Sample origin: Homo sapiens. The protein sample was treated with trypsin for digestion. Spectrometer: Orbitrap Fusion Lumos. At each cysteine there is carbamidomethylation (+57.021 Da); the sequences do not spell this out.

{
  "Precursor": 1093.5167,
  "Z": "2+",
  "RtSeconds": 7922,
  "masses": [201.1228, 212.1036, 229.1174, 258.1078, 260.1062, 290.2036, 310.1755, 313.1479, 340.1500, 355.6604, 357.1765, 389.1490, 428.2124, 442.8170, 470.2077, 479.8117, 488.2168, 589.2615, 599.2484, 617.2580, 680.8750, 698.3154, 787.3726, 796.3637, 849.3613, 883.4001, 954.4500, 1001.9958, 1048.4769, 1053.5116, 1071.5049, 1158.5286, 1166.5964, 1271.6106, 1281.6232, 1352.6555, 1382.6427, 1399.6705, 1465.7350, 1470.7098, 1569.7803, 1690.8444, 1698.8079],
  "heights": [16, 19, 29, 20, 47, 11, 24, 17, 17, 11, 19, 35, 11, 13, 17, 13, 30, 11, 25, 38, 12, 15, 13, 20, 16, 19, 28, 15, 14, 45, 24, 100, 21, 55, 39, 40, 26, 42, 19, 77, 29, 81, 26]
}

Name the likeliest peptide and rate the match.
EVMQEVAQLSQFDEELYK
Posterior probability: 0.98
Next best: n/a

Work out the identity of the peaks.
201.1228 -> a2; 229.1174 -> b2; 258.1078 -> int(QE); 260.1062 -> int(MQ); 310.1755 -> y2; 357.1765 -> int(QEV); 389.1490 -> int(MQE); 428.2124 -> int(QEVA); 470.2077 -> b4-18; 488.2168 -> b4; 589.2615 -> a5; 599.2484 -> b5-18; 617.2580 -> b5; 698.3154 -> b6-18; 796.3637 -> y6; 1071.5049 -> y8; 1158.5286 -> y9; 1271.6106 -> y10; 1382.6427 -> y11-17; 1399.6705 -> y11; 1470.7098 -> y12; 1569.7803 -> y13; 1698.8079 -> y14
Probably mixed in: IAPNTPQLADIVATGFSVCGR/2 at m/z 1094.06, with 954.4500 -> y9; 1053.5116 -> y10; 1166.5964 -> y11; 1281.6232 -> y12; 1352.6555 -> y13; 1465.7350 -> y14; 1690.8444 -> y16